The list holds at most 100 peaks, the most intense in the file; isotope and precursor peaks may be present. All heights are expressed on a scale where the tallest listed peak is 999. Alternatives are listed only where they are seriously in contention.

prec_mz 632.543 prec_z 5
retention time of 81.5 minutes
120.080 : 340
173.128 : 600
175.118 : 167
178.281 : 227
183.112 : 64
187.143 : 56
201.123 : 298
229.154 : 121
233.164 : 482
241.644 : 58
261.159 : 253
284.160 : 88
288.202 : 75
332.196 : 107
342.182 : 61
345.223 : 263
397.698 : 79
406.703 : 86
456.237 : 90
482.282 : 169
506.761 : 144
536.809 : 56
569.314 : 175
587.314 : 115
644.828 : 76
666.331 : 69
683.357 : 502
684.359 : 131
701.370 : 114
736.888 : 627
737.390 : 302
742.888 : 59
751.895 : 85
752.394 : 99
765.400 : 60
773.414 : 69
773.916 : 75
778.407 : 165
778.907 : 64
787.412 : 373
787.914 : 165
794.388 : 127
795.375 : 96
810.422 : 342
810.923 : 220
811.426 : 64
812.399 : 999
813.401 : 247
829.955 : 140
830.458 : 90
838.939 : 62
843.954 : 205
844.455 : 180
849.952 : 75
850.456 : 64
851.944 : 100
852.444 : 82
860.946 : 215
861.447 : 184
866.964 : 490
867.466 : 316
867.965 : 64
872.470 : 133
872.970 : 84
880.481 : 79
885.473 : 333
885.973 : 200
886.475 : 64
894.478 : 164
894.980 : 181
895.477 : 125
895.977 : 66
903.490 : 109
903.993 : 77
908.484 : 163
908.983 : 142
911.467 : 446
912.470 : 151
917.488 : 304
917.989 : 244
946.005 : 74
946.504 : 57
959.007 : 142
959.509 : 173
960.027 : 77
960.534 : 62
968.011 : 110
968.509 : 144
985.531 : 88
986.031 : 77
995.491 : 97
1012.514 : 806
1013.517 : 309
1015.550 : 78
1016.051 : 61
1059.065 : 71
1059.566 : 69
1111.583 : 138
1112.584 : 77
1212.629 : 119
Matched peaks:
175.118	y1 +R
288.202	y2 +L
345.223	y3 +G
482.282	y4 +H
241.644	y4++
569.314	y5 +S
683.357	y6 +N
342.182	y6++
812.399	y7 +E
406.703	y7++
911.467	y8 +V
456.237	y8++
1012.514	y9 +T
506.761	y9++
1111.583	y10 +V
1212.629	y11 +T
261.159	b2 +IF
332.196	b3 +A
866.964	b13++
917.488	b14++ +T
666.331	y6-NH3
794.388	y7-H2O
795.375	y7-NH3
397.698	y7-H2O++
995.491	y9-NH3
908.484	b14-H2O++
1015.550	b16-H2O++
233.164	a2
173.128	internal-TV-CO
183.112	internal-TV-H2O
201.123	internal-TV
120.080	imm. F
684.359	y6 iso1
813.401	y7 iso1
867.466	b13++ iso1
867.965	b13++ iso2
908.983	b14-H2O++ iso1
912.470	y8 iso1
917.989	b14++ iso1
1013.517	y9 iso1
1016.051	b16-H2O++ iso1
1112.584	y10 iso1
Suggested sequence: IFALDQK(tmt)MRPSTDTLTVTVENSHGLR [very strong]
Modified residues: a TMT 6/10/11-plex tag on K7 | Elemental formula: C134[13C]4H229N38[15N]O43S | Monoisotopic mass: 3157.6757 Da | Bond coverage: 15 of 25 | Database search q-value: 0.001 | Observed mass: 3157.679 Da | Order not fixed by the main ion series: I1-F2, L4-D13

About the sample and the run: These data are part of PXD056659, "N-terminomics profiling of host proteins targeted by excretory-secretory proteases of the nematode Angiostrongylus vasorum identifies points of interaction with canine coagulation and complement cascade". The study's record names Canis lupus familiaris and Angiostrongylus vasorum. Recorded for this sample: material: plasma (citrate); health: healthy; tmt channels: Angiostrongylus vasorum ESP-treated and PBS control, 5 dogs each; extract: post-polymer N-terminal peptides (TAILS). Digest: trypsin. Run on Orbitrap Fusion Lumos, fragmented with HCD.